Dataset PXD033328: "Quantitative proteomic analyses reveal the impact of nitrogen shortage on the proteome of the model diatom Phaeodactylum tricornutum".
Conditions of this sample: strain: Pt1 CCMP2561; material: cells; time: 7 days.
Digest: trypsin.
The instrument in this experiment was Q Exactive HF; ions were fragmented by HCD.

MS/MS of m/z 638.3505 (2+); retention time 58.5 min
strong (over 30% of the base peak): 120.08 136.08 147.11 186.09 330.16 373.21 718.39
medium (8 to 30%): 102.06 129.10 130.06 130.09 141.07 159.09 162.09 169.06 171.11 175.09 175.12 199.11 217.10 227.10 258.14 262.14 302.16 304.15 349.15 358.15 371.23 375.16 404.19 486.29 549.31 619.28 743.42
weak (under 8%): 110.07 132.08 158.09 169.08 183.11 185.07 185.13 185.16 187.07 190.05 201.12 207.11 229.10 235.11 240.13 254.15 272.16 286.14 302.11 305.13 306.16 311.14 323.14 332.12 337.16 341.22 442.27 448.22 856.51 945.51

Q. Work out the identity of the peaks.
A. immonium E (102.06) | y1-H2O (129.10) | y1-NH3 (130.09) | immonium Y (136.08) | y1 (147.11) | a2 (158.09) | b2-NH3 (169.06) | internal AV (171.11) | internal LS-H2O (183.11) | internal AL (185.13) | b2 (186.09) | internal PE-CO (199.11) | internal LS (201.12) | internal YA-CO (207.11) | internal PE (227.10) | internal YA (235.11) | internal ALS-H2O (254.15) | y2-H2O (258.14) | internal ALS (272.16) | b3-NH3 (332.12) | b3 (349.15) | internal LSAV (371.23) | y3 (373.21) | y4 (486.29) | y7 (743.42) | y8 (856.51)

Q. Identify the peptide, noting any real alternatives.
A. ANYALSAVIPEK (high, 99%)

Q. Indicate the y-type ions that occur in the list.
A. y1, y3, y4, y7 and y8.

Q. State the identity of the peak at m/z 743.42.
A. m/z 743.42 = y7; the last 7 residues (SAVIPEK), charge 1+.

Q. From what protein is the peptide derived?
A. Xaa-Pro aminopeptidase (PHATRDRAFT_11174, B7FVG8), residues 290 to 301.

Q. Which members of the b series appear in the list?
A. b2 and b3.